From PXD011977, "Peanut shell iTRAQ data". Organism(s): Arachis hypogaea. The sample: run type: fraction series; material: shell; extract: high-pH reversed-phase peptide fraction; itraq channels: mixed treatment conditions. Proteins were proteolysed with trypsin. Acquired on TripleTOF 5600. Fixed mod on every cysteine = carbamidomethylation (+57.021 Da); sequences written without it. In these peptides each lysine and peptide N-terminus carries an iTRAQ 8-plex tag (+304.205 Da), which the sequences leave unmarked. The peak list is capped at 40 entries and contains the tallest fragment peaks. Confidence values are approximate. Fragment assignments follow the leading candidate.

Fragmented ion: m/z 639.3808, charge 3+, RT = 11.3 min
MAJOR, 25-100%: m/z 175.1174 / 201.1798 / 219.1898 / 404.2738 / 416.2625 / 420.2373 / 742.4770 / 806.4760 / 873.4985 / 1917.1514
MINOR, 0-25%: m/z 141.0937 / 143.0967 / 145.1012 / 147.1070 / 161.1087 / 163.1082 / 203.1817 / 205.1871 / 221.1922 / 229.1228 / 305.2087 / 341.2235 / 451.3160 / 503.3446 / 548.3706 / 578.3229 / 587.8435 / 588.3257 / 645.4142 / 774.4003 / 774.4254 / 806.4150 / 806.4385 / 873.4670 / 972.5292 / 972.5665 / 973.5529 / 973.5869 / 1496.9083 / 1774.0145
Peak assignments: 451.3160: y(1); 548.3706: y(2); 645.4142: y(3); 742.4770: y(4); 1496.9083: y(11); 420.2373: b(1); 806.4150: b(5); 587.8435: b(8) 2+
Rank 1: DGTVEVLRPPPK (confidence 0.99)
Calculated mass: 1915.1352 Da
Error: -7.6 ppm
Matched intensity: 18%
Bonds covered: 6 of 11
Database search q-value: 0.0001
Protein: Alpha/beta hydrolase fold-3 domain-containing protein (Ahy_B10g103163, A0A444X3C5)
Protein's organism: Arachis hypogaea